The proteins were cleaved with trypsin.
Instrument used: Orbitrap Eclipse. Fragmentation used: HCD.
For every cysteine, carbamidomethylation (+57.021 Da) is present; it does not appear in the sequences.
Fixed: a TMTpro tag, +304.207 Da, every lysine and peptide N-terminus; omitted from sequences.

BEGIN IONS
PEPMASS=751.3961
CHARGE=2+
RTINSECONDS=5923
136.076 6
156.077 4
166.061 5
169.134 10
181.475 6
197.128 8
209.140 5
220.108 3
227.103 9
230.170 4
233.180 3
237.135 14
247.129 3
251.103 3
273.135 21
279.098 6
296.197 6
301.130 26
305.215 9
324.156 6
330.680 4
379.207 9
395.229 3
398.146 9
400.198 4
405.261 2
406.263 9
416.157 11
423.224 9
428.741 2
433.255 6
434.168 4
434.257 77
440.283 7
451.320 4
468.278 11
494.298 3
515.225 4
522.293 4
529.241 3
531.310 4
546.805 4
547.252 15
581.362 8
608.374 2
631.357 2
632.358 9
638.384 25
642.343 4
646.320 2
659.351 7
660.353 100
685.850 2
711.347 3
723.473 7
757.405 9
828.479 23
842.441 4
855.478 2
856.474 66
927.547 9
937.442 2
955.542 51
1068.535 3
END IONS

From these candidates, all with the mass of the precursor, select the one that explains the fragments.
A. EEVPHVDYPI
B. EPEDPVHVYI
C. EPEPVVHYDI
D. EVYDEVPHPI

Choose C, EPEPVVHYDI. Looking at matched b and y ions, we get 3 for A, 6 for B, 13 for C and 3 for D.

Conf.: near certain, 99%
Fragment annotation:
660.35	b(3)
434.26	b(1)
856.47	b(5)
955.54	b(6)
301.13	int HY
828.48	a(5)
273.14	int HY-CO
547.25	y(4)
237.14	int VH
416.16	int HYD
169.13	int PV-CO
927.55	a(6)
406.26	a(1)
632.36	a(3)
757.41	b(4)
227.10	int PE
305.22	intact tag
423.22	int PEPV
197.13	int PV
659.35	int PEPVVH
433.26	int PVVH
324.16	int PEP
279.10	int YD
296.20	int PVV
136.08	immonium Y
209.14	int VH-CO
546.81	b(7)²⁺
522.29	int PEPVV
400.20	int VHY
842.44	y(7)
515.23	int VHYD
531.31	b(2)
642.34	b(3)-H2O
711.35	int PVVHYD
251.10	int YD-CO
529.24	y(4)-H2O
1068.54	y(9)
247.13	y(2)
685.85	b(9)²⁺
646.32	y(5)